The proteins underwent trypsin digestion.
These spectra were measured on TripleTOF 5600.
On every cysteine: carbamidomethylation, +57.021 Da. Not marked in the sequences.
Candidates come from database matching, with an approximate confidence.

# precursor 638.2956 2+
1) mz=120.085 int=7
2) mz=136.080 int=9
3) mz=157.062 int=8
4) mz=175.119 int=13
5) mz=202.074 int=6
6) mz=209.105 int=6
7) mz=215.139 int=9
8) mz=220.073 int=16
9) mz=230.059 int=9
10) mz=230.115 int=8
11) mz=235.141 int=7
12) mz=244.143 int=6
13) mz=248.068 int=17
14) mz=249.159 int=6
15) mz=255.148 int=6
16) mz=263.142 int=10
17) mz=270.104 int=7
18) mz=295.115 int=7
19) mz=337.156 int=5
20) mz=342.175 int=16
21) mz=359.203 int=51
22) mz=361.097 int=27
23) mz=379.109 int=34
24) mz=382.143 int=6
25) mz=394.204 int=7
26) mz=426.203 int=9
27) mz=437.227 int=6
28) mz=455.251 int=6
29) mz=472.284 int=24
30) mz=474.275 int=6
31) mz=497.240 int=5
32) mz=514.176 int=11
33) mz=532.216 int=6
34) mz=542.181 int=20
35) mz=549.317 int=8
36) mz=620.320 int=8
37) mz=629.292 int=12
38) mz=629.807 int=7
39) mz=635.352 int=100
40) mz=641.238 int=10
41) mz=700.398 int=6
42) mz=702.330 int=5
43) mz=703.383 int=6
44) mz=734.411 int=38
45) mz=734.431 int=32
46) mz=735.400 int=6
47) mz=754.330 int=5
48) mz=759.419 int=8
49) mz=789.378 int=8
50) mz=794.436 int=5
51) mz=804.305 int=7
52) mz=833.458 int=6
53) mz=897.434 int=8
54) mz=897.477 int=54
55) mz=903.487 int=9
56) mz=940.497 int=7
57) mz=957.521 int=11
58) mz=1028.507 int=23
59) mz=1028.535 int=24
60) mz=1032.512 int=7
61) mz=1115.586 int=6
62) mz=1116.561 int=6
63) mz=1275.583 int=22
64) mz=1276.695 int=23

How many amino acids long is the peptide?
Residue count: 10.

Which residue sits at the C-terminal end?
Arginine, symbol R.

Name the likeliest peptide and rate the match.
CSMYVYIPSR - 0.99

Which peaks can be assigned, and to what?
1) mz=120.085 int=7 ?
2) mz=136.080 int=9 ?
3) mz=157.062 int=8 ?
4) mz=175.119 int=13 y1+
5) mz=202.074 int=6 ?
6) mz=209.105 int=6 ?
7) mz=215.139 int=9 ?
8) mz=220.073 int=16 a2+
9) mz=230.059 int=9 b2-H2O+
10) mz=230.115 int=8 ?
11) mz=235.141 int=7 ?
12) mz=244.143 int=6 y2-H2O+
13) mz=248.068 int=17 b2+
14) mz=249.159 int=6 ?
15) mz=255.148 int=6 ?
16) mz=263.142 int=10 ?
17) mz=270.104 int=7 ?
18) mz=295.115 int=7 ?
19) mz=337.156 int=5 ?
20) mz=342.175 int=16 y3-NH3+
21) mz=359.203 int=51 y3+
22) mz=361.097 int=27 b3-H2O+
23) mz=379.109 int=34 b3+
24) mz=382.143 int=6 internal-SMY
25) mz=394.204 int=7 ?
26) mz=426.203 int=9 internal-YVY
27) mz=437.227 int=6 ?
28) mz=455.251 int=6 ?
29) mz=472.284 int=24 y4+
30) mz=474.275 int=6 ?
31) mz=497.240 int=5 ?
32) mz=514.176 int=11 a4+
33) mz=532.216 int=6 ?
34) mz=542.181 int=20 b4+
35) mz=549.317 int=8 ?
36) mz=620.320 int=8 ?
37) mz=629.292 int=12 prec-H2O++
38) mz=629.807 int=7 ?
39) mz=635.352 int=100 y5+
40) mz=641.238 int=10 b5+
41) mz=700.398 int=6 ?
42) mz=702.330 int=5 ?
43) mz=703.383 int=6 ?
44) mz=734.411 int=38 y6+
45) mz=734.431 int=32 ?
46) mz=735.400 int=6 ?
47) mz=754.330 int=5 ?
48) mz=759.419 int=8 ?
49) mz=789.378 int=8 ?
50) mz=794.436 int=5 ?
51) mz=804.305 int=7 b6+
52) mz=833.458 int=6 ?
53) mz=897.434 int=8 ?
54) mz=897.477 int=54 y7+
55) mz=903.487 int=9 ?
56) mz=940.497 int=7 ?
57) mz=957.521 int=11 ?
58) mz=1028.507 int=23 ?
59) mz=1028.535 int=24 y8+
60) mz=1032.512 int=7 ?
61) mz=1115.586 int=6 ?
62) mz=1116.561 int=6 ?
63) mz=1275.583 int=22 prec+
64) mz=1276.695 int=23 ?

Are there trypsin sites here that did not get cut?
No site was missed.

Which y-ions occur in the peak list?
y1, y3, y4, y5, y6, y7 and y8.